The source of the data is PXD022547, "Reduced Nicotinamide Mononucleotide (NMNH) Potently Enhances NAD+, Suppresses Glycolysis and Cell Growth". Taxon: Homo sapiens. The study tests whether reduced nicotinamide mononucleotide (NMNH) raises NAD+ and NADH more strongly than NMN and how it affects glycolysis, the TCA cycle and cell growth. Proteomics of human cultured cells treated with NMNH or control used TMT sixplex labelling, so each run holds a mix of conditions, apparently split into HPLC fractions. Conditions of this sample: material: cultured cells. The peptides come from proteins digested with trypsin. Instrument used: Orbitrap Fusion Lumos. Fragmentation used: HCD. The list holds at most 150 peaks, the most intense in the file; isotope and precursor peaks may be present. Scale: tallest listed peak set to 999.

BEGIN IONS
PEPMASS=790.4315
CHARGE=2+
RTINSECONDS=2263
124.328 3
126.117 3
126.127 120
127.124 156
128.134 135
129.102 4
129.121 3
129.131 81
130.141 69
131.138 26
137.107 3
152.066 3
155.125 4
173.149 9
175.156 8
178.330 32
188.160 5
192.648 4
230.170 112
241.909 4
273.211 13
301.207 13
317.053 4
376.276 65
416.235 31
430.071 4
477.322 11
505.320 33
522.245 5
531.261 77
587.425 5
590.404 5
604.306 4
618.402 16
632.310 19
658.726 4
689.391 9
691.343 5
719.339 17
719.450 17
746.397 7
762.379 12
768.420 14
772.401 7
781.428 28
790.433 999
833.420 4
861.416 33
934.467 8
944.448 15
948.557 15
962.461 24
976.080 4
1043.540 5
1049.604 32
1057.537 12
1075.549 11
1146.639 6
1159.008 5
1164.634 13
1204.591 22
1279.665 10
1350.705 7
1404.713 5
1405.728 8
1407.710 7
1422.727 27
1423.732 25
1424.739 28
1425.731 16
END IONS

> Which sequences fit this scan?
(tmt)-ADDTSAATIEK(tmt) - 99%

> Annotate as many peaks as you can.
tag reporter = 126.12; tag reporter = 126.13; tag reporter = 127.12; tag reporter = 128.13; tag reporter = 129.13; tag reporter = 130.14; tag reporter = 131.14; tag ion = 230.17; a1+ = 273.21; b1+ = 301.21; y1+ = 376.28; b2+ = 416.24; y2+ = 505.32; b3+ = 531.26; y3+ = 618.40; b4+ = 632.31; a5+ = 691.34; b5+ = 719.34; y4+ = 719.45; prec-H2O++ = 781.43; prec++ = 790.43; a7+ = 833.42; b7+ = 861.42; a8+ = 934.47; b8-H2O+ = 944.45; y7+ = 948.56; b8+ = 962.46; y8+ = 1049.60; b9-H2O+ = 1057.54; b9+ = 1075.55; y9+ = 1164.63; b10+ = 1204.59; y10+ = 1279.67